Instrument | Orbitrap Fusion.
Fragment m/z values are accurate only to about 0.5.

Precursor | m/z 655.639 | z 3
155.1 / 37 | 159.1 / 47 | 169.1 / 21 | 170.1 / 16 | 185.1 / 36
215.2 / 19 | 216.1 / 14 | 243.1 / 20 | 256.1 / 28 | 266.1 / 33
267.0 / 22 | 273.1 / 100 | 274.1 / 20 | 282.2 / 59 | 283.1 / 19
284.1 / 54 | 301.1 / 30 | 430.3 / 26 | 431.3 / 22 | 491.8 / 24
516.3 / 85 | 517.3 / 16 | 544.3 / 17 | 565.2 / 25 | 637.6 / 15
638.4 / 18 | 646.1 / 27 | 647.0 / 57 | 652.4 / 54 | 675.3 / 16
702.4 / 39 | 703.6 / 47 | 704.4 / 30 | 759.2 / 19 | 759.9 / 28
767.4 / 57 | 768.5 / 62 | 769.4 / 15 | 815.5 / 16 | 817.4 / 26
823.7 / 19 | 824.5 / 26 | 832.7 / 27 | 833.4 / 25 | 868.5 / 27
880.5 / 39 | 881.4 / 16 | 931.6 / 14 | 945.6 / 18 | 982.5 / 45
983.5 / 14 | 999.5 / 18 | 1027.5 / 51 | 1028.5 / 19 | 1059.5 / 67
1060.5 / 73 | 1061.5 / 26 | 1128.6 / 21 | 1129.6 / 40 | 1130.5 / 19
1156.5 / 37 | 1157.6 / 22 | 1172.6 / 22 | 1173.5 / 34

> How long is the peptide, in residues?
Its length is 16 residues.

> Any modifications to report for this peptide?
Yes, namely a heavy SILAC label on K12 and a heavy SILAC label on R16.

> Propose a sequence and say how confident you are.
NWEEGGYFNTDK(+8.01)PHPR(+10.01)
Confidence: 0.99

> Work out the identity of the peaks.
159.1 (immonium W), 185.1 (y1), 273.1 (a2), 282.2 (y2), 284.1 (b2-NH3), 301.1 (b2), 430.3 (b3), 491.8 (y8++), 516.3 (y4), 517.3 (y4 isotope), 565.2 (y9++), 647.0 (y10++), 652.4 (y5), 675.3 (y11++), 703.6 (y12++), 767.4 (y6), 768.5 (y13++), 868.5 (y7), 982.5 (y8), 983.5 (y8 isotope), 1129.6 (y9), 1130.5 (y9 isotope)

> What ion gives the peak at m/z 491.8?
The peak at m/z 491.8 is assigned to y8++, which represents the last 8 residues (NTDKPHPR), charge 2+.

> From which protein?
Fatty acid CoA ligase Acsl3 (ACSL3, O95573), residues 510 to 525.